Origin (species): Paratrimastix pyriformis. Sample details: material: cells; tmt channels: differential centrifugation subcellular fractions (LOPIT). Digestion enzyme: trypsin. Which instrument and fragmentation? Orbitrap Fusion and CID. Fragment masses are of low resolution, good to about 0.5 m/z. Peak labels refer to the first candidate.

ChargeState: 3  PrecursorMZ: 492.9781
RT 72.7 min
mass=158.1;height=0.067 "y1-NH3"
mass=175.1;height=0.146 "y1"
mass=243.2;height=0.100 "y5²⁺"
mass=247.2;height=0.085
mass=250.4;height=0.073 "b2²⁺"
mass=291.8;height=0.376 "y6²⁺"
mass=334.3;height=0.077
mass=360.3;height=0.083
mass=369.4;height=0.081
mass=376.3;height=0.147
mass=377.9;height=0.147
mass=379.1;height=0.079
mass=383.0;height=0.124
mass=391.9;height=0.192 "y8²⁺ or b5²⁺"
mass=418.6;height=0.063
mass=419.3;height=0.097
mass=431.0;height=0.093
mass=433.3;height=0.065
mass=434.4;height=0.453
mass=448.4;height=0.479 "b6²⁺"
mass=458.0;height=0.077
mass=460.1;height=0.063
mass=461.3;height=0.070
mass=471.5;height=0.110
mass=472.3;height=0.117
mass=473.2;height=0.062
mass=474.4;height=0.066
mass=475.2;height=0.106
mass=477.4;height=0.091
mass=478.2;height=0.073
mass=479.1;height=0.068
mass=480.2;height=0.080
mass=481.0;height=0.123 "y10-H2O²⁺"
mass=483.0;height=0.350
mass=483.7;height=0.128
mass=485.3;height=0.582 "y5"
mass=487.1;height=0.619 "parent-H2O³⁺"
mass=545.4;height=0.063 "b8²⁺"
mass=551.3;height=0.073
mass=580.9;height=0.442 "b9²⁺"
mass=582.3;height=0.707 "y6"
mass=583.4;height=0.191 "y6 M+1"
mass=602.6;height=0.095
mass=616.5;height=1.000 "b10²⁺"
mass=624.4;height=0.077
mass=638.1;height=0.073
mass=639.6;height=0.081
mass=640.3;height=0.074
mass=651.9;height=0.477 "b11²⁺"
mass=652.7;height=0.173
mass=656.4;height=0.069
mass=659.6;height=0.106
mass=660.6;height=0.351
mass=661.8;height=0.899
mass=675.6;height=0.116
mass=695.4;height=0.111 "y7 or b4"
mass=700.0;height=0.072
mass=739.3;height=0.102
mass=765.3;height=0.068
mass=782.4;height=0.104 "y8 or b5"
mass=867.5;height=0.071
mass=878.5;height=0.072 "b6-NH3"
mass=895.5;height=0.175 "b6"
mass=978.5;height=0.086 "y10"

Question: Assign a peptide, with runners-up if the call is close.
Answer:
1) [+229.1629]-LRPVSLPPAAAR: 99%

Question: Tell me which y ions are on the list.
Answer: y1, y5, y6 and y10.

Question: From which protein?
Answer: Narbonolide/10-deoxymethynolide synthase PikA1 (PAPYR_8948, A0ABQ8U9J5), residues 4723 to 4734.